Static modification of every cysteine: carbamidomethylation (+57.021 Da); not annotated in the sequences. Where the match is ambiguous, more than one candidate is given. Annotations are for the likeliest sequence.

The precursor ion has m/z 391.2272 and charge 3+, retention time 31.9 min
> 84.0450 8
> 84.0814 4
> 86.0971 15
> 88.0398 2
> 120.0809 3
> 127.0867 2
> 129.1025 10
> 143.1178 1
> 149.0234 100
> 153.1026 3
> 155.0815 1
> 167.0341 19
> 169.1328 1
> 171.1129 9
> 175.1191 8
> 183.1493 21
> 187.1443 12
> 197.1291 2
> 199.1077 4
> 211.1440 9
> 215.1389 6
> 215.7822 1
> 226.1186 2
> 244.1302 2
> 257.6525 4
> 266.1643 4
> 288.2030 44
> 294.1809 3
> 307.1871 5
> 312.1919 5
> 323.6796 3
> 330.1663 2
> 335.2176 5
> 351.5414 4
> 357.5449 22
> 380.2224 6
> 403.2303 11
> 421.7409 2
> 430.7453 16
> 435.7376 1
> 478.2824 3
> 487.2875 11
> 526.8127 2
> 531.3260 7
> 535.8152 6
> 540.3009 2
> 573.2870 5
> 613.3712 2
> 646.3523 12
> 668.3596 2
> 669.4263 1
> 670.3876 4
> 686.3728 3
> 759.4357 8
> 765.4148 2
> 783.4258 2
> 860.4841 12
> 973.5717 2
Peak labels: 175.1191 is y1 | 288.2030 is y2 | 403.2303 is y3 | 531.3260 is y4 | 266.1643 is y4^2+ | 646.3523 is y5 | 323.6796 is y5^2+ | 759.4357 is y6 | 380.2224 is y6^2+ | 860.4841 is y7 | 430.7453 is y7^2+ | 973.5717 is y8 | 487.2875 is y8^2+ | 535.8152 is y9^2+ | 357.5449 is y9^3+ | 199.1077 is b2 | 312.1919 is b3 | 257.6525 is y4-17^2+ | 421.7409 is y7-18^2+ | 478.2824 is y8-18^2+ | 526.8127 is y9-18^2+ | 294.1809 is b3-18 | 171.1129 is a2 | 183.1493 is int(PL-28) | 187.1443 is int(LT-28) | 197.1291 is int(LT-18) | 211.1440 is int(PL) | 215.1389 is int(LT) | 244.1302 is int(DK) | 330.1663 is int(TLD) | 540.3009 is int(PLTLD) | 84.0814 is Imm-K-17 | 86.0971 is Imm-L/I | 88.0398 is Imm-D
Putative IDs:
#1 TPLTLDKDLR (firm)
Chemical formula: C51H90N14O17 | Theoretical neutral mass: 1170.6608 Da | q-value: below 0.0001 | From protein: Epimerase/dehydratase (FRAAL6256, Q0RCE6) | Residues whose order the peaks leave open: none

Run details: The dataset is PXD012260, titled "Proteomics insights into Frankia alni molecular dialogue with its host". Derived from Frankia alni ACN14a. Sample details: strain: ACN14a. Proteolysis: trypsin. Recorded on Q Exactive.